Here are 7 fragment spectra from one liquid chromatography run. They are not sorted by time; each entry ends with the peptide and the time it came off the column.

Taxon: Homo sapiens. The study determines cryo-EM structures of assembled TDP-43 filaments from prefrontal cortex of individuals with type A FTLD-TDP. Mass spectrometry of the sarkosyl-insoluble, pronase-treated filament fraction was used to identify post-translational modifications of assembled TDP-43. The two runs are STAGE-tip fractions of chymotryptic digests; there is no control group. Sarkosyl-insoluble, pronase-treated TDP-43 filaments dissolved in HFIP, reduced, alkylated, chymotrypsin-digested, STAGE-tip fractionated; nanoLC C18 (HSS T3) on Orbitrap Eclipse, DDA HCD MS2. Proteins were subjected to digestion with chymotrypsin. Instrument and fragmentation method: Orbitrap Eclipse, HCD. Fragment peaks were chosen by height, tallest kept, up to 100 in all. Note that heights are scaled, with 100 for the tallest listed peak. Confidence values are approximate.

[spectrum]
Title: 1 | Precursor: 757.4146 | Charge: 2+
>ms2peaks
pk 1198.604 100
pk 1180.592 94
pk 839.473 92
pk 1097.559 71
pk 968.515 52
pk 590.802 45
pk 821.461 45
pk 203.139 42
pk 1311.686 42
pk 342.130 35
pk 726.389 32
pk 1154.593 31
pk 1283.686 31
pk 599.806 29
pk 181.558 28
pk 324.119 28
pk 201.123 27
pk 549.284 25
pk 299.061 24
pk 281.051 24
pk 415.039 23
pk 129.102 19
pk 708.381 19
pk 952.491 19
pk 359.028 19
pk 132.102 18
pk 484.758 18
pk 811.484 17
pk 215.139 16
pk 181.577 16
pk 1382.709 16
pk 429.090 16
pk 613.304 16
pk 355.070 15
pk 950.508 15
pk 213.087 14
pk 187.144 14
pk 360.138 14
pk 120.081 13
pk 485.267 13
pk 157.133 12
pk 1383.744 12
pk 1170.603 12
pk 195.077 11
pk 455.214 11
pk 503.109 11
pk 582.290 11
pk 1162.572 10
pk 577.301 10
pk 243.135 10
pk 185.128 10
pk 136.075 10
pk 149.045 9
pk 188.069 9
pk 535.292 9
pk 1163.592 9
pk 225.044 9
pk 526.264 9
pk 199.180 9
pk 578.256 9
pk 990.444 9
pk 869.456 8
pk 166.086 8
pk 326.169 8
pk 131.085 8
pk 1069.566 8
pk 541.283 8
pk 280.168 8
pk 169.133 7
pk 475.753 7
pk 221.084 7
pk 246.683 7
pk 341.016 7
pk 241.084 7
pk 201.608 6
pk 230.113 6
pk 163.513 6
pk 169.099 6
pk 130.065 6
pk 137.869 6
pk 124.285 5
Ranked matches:
#1 EVNNRIIEETLAL (0.99)
Annotation:
- 132.102: y1+
- 185.128: y2-H2O+
- 187.144: int(TL-CO)
- 201.123: a2+
- 203.139: y2+
- 215.139: int(TL)
- 243.135: int(IE)
- 342.130: int(EET-H2O)
- 360.138: int(EET)
- 475.753: b8-H2O++
- 484.758: b8++
- 549.284: b9++
- 590.802: b10-H2O++
- 599.806: b10++
- 613.304: b5+
- 708.381: b6-H2O+
- 726.389: b6+
- 821.461: b7-H2O+
- 839.473: b7+
- 950.508: b8-H2O+
- 968.515: b8+
- 1069.566: a9+
- 1097.559: b9+
- 1170.603: a10+
- 1180.592: b10-H2O+
- 1198.604: b10+
- 1283.686: a11+
- 1311.686: b11+
RT (min): 88.7

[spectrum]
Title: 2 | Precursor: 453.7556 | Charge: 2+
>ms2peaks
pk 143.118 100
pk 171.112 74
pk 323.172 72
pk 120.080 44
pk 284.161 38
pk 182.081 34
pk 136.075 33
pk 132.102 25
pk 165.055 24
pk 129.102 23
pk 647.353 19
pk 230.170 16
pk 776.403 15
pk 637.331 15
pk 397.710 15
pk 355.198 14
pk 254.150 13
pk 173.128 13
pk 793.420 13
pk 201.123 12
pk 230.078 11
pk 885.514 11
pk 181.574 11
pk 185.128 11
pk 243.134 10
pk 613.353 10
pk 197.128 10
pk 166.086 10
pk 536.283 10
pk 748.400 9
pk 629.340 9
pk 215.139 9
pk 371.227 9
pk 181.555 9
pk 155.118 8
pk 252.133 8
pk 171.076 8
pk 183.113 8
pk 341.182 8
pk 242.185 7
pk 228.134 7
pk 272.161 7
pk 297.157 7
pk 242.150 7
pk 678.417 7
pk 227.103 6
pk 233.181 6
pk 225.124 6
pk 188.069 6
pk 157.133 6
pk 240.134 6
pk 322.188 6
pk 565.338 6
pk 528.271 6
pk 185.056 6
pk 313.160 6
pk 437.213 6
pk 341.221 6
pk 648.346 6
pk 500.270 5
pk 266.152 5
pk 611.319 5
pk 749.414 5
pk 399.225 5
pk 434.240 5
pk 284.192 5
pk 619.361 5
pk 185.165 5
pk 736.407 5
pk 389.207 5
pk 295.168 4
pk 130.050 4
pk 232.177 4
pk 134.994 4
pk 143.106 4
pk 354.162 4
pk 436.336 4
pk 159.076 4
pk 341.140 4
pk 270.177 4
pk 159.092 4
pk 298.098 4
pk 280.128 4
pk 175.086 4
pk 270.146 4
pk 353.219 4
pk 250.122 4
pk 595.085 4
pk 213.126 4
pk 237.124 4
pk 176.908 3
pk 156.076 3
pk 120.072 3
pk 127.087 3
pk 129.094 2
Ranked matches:
#1 LGVTVDRF (0.99)
Annotation:
- 120.080: immonium F
- 143.118: a2+
- 166.086: y1+
- 171.112: b2+
- 242.185: a3+
- 270.177: b3+
- 322.188: y2+
- 353.219: b4-H2O+
- 371.227: b4+
- 437.213: y3+
- 536.283: y4+
- 637.331: y5+
- 736.407: y6+
- 776.403: y7-NH3+
- 793.420: y7+
RT (min): 55.6

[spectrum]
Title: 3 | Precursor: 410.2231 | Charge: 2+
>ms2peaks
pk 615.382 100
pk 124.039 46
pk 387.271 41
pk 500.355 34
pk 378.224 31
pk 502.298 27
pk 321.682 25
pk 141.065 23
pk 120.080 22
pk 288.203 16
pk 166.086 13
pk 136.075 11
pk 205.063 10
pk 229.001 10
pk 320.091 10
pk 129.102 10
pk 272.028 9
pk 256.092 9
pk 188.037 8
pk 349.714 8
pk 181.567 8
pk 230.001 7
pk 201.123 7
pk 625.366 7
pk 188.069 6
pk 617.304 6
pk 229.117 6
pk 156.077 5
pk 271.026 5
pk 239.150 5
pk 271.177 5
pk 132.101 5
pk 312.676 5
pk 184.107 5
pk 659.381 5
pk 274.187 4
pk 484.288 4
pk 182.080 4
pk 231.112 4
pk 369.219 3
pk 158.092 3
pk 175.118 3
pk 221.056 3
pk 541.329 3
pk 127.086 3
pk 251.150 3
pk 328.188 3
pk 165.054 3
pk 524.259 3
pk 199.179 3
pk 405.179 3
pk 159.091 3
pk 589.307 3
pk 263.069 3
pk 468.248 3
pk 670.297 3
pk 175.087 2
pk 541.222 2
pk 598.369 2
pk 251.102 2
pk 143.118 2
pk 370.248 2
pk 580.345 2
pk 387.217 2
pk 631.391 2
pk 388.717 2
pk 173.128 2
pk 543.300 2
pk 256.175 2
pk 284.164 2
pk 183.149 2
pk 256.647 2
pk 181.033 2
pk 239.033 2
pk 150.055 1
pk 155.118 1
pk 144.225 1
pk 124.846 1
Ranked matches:
#1 GM[+15.9949]DLVRL (0.99)
Annotation:
- 132.101: y1+
- 141.065: b2-CH4SO+
- 205.063: b2+
- 256.092: b3-CH4SO+
- 271.177: y2-NH3+
- 288.203: y2+
- 320.091: b3+
- 328.188: int(DLV)
- 370.248: y3-NH3+
- 378.224: parent-CH4SO++
- 387.271: y3+
- 468.248: b5-CH4SO+
- 484.288: int(DLVR)
- 500.355: y4+
- 615.382: y5+
RT (min): 46.9

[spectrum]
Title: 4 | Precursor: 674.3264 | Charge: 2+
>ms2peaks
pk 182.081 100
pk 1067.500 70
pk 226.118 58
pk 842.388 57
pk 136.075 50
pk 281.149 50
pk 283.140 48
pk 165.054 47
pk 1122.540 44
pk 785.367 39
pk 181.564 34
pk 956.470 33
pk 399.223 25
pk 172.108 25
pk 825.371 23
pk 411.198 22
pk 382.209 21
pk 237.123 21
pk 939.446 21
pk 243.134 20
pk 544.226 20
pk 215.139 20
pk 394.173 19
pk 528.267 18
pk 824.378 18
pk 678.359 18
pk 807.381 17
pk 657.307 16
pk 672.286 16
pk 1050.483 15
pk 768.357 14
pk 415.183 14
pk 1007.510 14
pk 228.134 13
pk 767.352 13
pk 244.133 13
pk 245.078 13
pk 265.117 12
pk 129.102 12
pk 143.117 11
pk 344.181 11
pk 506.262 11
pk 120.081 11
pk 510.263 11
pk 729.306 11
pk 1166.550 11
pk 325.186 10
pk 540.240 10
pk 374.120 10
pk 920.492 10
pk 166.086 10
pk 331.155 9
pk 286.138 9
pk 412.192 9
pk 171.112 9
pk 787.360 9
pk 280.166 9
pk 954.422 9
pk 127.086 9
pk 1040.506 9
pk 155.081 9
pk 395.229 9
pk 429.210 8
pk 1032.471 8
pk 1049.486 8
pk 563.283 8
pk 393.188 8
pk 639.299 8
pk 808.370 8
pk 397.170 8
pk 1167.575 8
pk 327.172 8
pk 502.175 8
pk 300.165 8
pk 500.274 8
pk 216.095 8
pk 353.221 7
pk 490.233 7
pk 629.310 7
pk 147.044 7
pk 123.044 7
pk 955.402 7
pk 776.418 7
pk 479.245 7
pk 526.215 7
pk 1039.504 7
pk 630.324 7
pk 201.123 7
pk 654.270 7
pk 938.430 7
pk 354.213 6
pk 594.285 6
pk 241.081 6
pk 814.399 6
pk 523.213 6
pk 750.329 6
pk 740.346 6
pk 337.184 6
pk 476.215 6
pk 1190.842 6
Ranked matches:
#1 IGIDEEQGPQVY (0.99)
Annotation:
- 136.075: immonium Y
- 143.117: a2+
- 171.112: b2+
- 182.081: y1+
- 281.149: y2+
- 283.140: int(QGP)
- 286.138: int(GID)
- 325.186: int(PQV)
- 374.120: int(DEE)
- 382.209: int(GPQV)
- 399.223: b4+
- 411.198: int(QGPQ)
- 415.183: int(GIDE)
- 500.274: a5+
- 502.175: int(DEEQ)
- 506.262: y4+
- 528.267: b5+
- 563.283: y5+
- 629.310: a6+
- 639.299: b6-H2O+
- 657.307: b6+
- 767.352: b7-H2O+
- 785.367: b7+
- 814.399: a8+
- 824.378: b8-H2O+
- 842.388: b8+
- 939.446: b9+
- 1039.504: a10+
- 1040.506: a10+ 13C
- 1049.486: b10-H2O+
- 1050.483: b10-NH3+
- 1067.500: b10+
RT (min): 57.8

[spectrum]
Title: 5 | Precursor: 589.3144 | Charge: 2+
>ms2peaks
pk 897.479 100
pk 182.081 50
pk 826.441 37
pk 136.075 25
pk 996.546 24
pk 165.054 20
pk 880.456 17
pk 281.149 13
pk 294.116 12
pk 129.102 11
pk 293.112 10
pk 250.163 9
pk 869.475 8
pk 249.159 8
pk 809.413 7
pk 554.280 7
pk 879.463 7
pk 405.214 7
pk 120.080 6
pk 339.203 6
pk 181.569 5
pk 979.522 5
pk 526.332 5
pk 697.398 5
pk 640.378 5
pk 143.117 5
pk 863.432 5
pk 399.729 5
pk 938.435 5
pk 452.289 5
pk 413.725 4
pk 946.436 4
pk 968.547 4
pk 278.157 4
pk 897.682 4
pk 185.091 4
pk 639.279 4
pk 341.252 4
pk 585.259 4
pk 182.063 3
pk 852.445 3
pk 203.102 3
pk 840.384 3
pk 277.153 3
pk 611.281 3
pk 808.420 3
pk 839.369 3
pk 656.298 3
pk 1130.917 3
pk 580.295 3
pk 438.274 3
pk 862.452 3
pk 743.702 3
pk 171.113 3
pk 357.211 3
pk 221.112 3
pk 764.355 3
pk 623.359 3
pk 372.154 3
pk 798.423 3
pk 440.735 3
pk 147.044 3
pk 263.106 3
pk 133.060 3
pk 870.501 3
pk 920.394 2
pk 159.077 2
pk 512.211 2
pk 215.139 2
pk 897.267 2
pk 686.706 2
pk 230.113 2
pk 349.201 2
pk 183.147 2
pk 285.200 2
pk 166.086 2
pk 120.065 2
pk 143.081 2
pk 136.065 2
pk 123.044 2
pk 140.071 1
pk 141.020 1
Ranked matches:
#1 KLVNANGEAVY (0.99)
Annotation:
- 136.075: immonium Y
- 143.117: int(AV-CO)
- 171.113: int(AV)
- 182.081: y1+
- 281.149: y2+
- 341.252: b3+
- 349.201: b7++
- 405.214: b8-NH3++
- 413.725: b8++
- 438.274: b4-NH3+
- 526.332: b5+
- 640.378: b6+
- 697.398: b7+
- 809.413: b8-NH3+
- 826.441: b8+
- 879.463: b9-H2O+
- 880.456: b9-NH3+
- 897.479: b9+
- 968.547: a10+
- 979.522: b10-NH3+
- 996.546: b10+
RT (min): 32.0

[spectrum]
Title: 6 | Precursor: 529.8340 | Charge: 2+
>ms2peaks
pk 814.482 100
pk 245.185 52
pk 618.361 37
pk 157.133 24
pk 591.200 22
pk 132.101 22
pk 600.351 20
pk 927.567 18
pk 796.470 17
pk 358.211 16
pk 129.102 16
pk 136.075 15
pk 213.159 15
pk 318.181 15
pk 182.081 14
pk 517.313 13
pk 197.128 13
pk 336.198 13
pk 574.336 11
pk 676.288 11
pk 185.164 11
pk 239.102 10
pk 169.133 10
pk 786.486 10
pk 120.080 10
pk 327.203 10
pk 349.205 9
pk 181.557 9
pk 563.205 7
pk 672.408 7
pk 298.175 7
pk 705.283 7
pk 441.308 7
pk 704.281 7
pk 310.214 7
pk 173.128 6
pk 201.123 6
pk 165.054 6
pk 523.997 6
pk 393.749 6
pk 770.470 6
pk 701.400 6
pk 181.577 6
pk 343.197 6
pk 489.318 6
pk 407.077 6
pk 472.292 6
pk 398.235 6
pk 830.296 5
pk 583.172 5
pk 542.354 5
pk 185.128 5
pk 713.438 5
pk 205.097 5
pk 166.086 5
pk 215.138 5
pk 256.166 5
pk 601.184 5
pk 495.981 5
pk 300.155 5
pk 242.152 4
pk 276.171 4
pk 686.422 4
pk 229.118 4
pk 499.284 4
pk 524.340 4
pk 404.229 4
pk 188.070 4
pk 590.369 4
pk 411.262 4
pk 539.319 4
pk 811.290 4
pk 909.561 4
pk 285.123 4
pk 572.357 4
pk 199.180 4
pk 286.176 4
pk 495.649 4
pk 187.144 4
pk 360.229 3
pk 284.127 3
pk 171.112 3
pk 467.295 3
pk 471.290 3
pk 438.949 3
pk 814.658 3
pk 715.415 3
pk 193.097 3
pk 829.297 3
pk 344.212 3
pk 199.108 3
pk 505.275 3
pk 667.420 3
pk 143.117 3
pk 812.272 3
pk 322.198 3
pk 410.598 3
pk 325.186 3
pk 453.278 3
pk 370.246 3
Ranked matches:
#1 FKGAITPVLL (0.99)
Annotation:
- 120.080: immonium F
- 132.101: y1+
- 242.152: int(GAI)
- 245.185: y2+
- 276.171: b2+
- 286.176: int(AIT)
- 298.175: int(TPV)
- 310.214: int(PVL)
- 343.197: int(GAIT)
- 349.205: b7-H2O++
- 358.211: b7++
- 370.246: int(KGAI)
- 404.229: b4+
- 411.262: int(ITPV)
- 441.308: y4+
- 489.318: a5+
- 517.313: b5+
- 524.340: y5-H2O+
- 542.354: y5+
- 590.369: a6+
- 600.351: b6-H2O+
- 618.361: b6+
- 715.415: b7+
- 786.486: a8+
- 796.470: b8-H2O+
- 814.482: b8+
- 909.561: b9-H2O+
- 927.567: b9+
RT (min): 83.9

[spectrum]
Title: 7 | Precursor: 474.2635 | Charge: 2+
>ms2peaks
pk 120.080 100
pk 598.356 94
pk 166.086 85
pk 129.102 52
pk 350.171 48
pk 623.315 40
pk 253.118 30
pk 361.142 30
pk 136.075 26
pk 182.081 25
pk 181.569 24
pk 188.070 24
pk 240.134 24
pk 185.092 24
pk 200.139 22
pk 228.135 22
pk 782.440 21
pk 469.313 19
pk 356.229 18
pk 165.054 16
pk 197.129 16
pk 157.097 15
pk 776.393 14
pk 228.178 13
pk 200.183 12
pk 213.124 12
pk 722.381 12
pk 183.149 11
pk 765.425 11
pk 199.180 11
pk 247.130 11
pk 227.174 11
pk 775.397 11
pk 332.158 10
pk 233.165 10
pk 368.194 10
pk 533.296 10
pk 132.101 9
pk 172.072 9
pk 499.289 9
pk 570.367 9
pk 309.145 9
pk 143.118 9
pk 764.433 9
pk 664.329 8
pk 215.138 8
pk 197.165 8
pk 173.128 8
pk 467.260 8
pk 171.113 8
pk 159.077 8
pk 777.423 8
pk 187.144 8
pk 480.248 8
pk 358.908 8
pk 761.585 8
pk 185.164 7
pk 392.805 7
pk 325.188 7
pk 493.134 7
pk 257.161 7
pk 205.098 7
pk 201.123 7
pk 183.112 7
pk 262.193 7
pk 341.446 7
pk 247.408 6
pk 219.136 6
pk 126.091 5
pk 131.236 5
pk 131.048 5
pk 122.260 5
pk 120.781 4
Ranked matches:
#1 KQVLEPSF (0.99)
Annotation:
- 120.080: immonium F
- 166.086: y1+
- 240.134: b2-NH3+
- 253.118: y2+
- 257.161: b2+
- 332.158: y3-H2O+
- 350.171: y3+
- 356.229: b3+
- 469.313: b4+
- 598.356: b5+
- 764.433: b7-H2O+
- 782.440: b7+
RT (min): 47.2